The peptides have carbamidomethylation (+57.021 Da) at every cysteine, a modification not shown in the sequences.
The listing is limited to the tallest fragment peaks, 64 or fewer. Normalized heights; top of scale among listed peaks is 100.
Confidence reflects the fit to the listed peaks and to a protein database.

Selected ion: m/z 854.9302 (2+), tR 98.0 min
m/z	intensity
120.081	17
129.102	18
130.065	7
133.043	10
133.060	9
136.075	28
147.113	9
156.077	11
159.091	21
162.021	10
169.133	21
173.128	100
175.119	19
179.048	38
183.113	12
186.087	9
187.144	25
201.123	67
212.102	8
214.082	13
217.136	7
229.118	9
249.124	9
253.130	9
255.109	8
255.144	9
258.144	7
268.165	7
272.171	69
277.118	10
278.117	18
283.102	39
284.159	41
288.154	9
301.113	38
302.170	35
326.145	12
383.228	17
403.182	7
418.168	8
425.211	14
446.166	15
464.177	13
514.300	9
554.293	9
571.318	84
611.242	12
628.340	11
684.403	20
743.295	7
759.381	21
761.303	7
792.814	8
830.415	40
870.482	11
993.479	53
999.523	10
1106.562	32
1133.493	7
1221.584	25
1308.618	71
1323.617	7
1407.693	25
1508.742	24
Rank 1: TVTVSDLYAMNLEPR
Assignment confidence: 99%
Not ruled out: -
Monoisotopic mass: 1707.8502 Da
Precursor error: -2.5 ppm
Source protein: Ribosyldihydronicotinamide dehydrogenase [quinone] (NQO2, P16083)
Protein positions: 36-50
Taxon: Homo sapiens
Measured neutral mass: 1707.846 Da
Peptide ends: one end was not made by the enzyme
Order not shown by the fragments: T1-V2, L12-E13
Fragment matches: 175.119 (y1); 272.171 (y2); 514.300 (y4); 628.340 (y5); 759.381 (y6); 830.415 (y7); 993.479 (y8); 1106.562 (y9); 1221.584 (y10); 1308.618 (y11); 1407.693 (y12); 1508.742 (y13); 201.123 (b2); 302.170 (b3); 255.144 (y2-NH3); 183.113 (b2-H2O); 284.159 (b3-H2O); 383.228 (b4-H2O); 173.128 (a2); 229.118 (DL internal); 288.154 (TVS internal); 403.182 (TVSD internal); 136.075 (Y immonium)

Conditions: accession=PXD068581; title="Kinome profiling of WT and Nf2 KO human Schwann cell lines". The sample under study is from Homo sapiens. Experimental condition: strain: hTERT ipn02.3 2lambda Schwann cell line; material: cultured Schwann cells; genotype: NF2 knockout; clone: NF2 knockout clone 3; medium: DMEM with 10% fetal bovine serum; extract: multiplexed kinase inhibitor bead (MIB) enrichment. Proteolysis: trypsin. Acquired on Q Exactive HF with HCD.